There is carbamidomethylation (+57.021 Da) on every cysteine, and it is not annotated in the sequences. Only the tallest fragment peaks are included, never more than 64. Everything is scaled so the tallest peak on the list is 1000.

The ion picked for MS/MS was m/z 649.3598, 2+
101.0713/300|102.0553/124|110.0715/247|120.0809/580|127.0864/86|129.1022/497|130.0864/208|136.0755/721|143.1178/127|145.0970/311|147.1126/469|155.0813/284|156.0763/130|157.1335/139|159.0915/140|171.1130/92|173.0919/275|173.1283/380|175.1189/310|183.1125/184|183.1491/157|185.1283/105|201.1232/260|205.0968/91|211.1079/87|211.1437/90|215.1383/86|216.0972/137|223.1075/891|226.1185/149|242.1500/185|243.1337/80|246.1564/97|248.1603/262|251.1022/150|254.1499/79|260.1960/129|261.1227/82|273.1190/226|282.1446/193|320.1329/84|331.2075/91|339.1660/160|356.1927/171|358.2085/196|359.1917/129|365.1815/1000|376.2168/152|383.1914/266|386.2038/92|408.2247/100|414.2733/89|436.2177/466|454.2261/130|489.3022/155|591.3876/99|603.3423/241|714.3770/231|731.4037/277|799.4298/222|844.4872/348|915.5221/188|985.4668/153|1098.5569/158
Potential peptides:
1) [Gln->pyro-Glu]-QVATALQNLQTK, confident
Elemental formula: C56H96N16O19; Calculated mass: 1296.7038 Da; Precursor error: +1.0 ppm; Share of listed intensity explained: 43%; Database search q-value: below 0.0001; Taxon: Homo sapiens; Precursor neutral mass: 1296.705 Da; Stretches of unproven order: Q1-V2
Labelled peaks: Imm-Q (101.0713), y1-H2O (129.1022), y1-NH3 (130.0864), y1 (147.1126), a2 (183.1125), b2 (211.1079), y2 (248.1603), a3 (254.1499), b3 (282.1446), int. LQN (356.1927), y3-H2O (358.2085), y3-NH3 (359.1917), b4-H2O (365.1815), y3 (376.2168), b4 (383.1914), b5-H2O (436.2177), b5 (454.2261), y4 (489.3022), y5 (603.3423), y6-NH3 (714.3770), y6 (731.4037), y7 (844.4872), y8 (915.5221)

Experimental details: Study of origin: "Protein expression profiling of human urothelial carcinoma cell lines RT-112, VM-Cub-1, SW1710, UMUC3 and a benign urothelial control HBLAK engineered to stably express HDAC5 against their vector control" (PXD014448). The sample was taken from Homo sapiens. Recorded for this sample: strain: UM-UC-3; material: cultured cells; genotype: HDAC5 overexpression (lentiviral); health: urothelial carcinoma; medium: DMEM GlutaMAX with 10% fetal calf serum. Proteolysis was carried out with trypsin. MS2 spectra: HCD, acquired on Q Exactive.